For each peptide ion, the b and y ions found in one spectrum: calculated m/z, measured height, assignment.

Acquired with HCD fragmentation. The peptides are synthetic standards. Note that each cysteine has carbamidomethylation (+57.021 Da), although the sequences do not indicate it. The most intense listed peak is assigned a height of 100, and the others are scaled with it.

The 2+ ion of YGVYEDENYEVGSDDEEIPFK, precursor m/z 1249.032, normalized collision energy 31
1885.7974,10 = y16
1641.7279,2 = y14
1527.6849,3 = y13
1418.5747,1 = b12
1364.6216,12 = y12
1262.4847,1 = b10
1235.5790,21 = y11
1136.5106,27 = y10
1133.4421,2 = b9
1079.4891,16 = y9
992.4571,3 = y8
970.3788,5 = b8
877.4302,4 = y7
856.3359,7 = b7
762.4033,3 = y6
727.2933,8 = b6
612.2664,7 = b5
504.3181,6 = y4
483.2238,1 = b4
391.2340,100 = y3
320.1605,22 = b3
294.1812,16 = y2
221.0921,14 = b2
147.1128,19 = y1

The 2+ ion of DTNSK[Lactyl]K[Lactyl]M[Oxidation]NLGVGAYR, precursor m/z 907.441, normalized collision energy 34
1483.7573,5 = y12
1396.7253,6 = y11
1196.6093,33 = y10
996.4931,40 = y9
849.4577,49 = y8
818.3890,4 = b6
735.4148,27 = y7
622.3307,100 = y6
618.2729,4 = b5
598.8082,2 = y10^2
565.3093,19 = y5
466.2408,81 = y4
418.1569,14 = b4
409.2194,10 = y3
338.1823,26 = y2
331.1248,6 = b3
217.0819,11 = b2
175.1190,28 = y1

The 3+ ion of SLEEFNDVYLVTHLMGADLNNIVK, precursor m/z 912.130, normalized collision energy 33
1800.9677,5 = y16
1637.9043,8 = y15
1524.8203,11 = y14
1425.7518,32 = y13
1324.7042,21 = y12
1267.6334,4 = y22^2
1203.1121,5 = y21^2
1187.6453,32 = y11
1138.5908,5 = y20^2
1074.5612,41 = y10
1065.0566,7 = y19^2
1008.0352,5 = y18^2
943.5208,35 = y9
900.9875,9 = y16^2
886.4993,5 = y8
815.4622,9 = y7
713.3796,8 = y13^2
700.4352,14 = y6
662.8557,5 = y12^2
587.3511,9 = y5
473.3082,6 = y4
459.2086,11 = b4
359.2653,6 = y3
330.1660,28 = b3
246.1812,22 = y2
201.1234,100 = b2
147.1128,17 = y1

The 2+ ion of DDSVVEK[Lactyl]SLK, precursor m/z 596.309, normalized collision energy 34
961.5565,24 = y8
874.5244,18 = y7
775.4560,100 = y6
676.3876,42 = y5
547.3450,21 = y4
417.1616,6 = b4
347.2289,20 = y3
318.0932,27 = b3
260.1969,8 = y2
231.0612,33 = b2
147.1128,36 = y1

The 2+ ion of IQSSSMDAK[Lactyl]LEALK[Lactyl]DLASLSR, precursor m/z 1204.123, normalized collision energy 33
1904.9998,9 = y16
1773.9592,24 = y15
1658.9324,33 = y14
1587.8953,52 = y13
1387.7792,100 = y12
1274.6951,75 = y11
1145.6525,81 = y10
1074.6154,48 = y9
1020.4666,5 = b9
961.5313,51 = y8
761.4152,53 = y7
646.3882,100 = y6
533.3042,32 = y5
503.2460,5 = b5
462.2671,46 = y4
375.2350,14 = y3
329.1819,14 = b3
262.1510,28 = y2
242.1499,47 = b2
175.1190,46 = y1

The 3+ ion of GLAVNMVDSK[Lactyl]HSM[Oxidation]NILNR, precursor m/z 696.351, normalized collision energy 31
1501.7428,1 = y12
1402.6743,3 = y11
1311.6361,1 = b12
1287.6473,2 = y10
1224.6041,1 = b11
1200.6154,2 = y9
1000.4993,11 = y8
958.9695,6 = y16^2
923.4509,11 = y15^2
887.4291,1 = b9
873.9167,23 = y14^2
863.4404,13 = y7
843.4029,5 = b15^2
816.8953,20 = y13^2
800.3971,1 = b8
751.3750,27 = y12^2
701.8408,18 = y11^2
644.3273,10 = y10^2
629.3729,3 = y5
600.8113,6 = y9^2
586.3018,5 = b6
515.3300,5 = y4
500.7533,8 = y8^2
402.2459,12 = y3
341.2183,9 = b4
289.1619,9 = y2
258.1686,1 = y4^2
242.1499,76 = b3
175.1190,36 = y1
171.1128,100 = b2

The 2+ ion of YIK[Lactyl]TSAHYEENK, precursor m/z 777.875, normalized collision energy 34
1278.5961,83 = y10
1078.4800,100 = y9
977.4323,62 = y8
890.4003,35 = y7
819.3632,33 = y6
682.3043,28 = y5
639.8017,35 = y10^2
519.2409,21 = y4
477.2708,29 = b3
277.1547,16 = b2
261.1557,34 = y2
147.1128,14 = y1

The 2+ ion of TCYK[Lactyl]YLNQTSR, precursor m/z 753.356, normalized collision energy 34
1244.6270,47 = y9
1081.5636,24 = y8
881.4476,47 = y7
718.3842,34 = y6
605.3002,18 = y5
175.1190,100 = y1